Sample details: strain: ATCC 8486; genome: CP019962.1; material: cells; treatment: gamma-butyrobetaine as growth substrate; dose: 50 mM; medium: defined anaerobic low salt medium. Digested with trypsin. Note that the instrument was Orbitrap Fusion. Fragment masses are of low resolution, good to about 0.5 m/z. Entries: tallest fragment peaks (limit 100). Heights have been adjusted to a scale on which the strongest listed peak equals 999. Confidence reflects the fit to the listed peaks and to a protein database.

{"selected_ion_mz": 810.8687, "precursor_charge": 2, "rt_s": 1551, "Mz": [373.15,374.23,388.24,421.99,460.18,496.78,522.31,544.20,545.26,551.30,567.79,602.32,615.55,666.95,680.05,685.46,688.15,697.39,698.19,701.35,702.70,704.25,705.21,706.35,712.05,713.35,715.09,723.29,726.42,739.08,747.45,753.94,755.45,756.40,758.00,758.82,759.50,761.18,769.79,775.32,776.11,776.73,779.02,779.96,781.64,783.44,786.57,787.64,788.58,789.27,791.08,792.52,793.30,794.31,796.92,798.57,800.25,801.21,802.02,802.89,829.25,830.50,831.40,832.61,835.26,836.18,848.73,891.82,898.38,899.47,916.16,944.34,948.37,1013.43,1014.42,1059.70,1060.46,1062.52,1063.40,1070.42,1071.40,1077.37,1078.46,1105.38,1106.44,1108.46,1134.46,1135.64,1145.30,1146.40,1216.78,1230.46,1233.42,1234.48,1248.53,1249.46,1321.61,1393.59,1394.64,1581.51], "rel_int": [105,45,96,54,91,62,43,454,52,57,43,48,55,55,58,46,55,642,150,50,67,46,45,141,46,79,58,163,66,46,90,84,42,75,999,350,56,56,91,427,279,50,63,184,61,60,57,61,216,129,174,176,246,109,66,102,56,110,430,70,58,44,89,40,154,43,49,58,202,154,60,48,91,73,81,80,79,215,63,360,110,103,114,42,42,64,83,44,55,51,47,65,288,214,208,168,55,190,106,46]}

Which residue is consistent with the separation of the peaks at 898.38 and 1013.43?
Between the peaks lies a gap of 115.05, matching aspartate (D), for which the residue mass is 115.03.

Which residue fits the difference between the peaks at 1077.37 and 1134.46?
The match is glycine (G): gap 57.09, residue mass 57.02.

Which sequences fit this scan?
NLC(+57.02)YGDSPGIGNPEK
Confidence: 0.99

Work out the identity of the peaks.
373.15 y3; 388.24 b3; 544.20 y5; 545.26 y5 13C; 551.30 b4; 697.39 y13++; 706.35 b6-NH3; 723.29 b6; 753.94 y14++; 793.30 b7-NH3 or y8-H2O; 802.02 precursor-H2O++; 898.38 y9; 1013.43 y10; 1070.42 y11; 1071.40 y11 13C; 1077.37 b10; 1106.44 a11; 1134.46 b11; 1135.64 b11 13C; 1230.46 b12-H2O; 1233.42 y12; 1234.48 y12 13C; 1248.53 b12; 1249.46 b12 13C; 1393.59 y13; 1394.64 y13 13C

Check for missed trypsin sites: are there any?
No missed sites.

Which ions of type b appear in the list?
b3, b4, b6, b10, b11 and b12.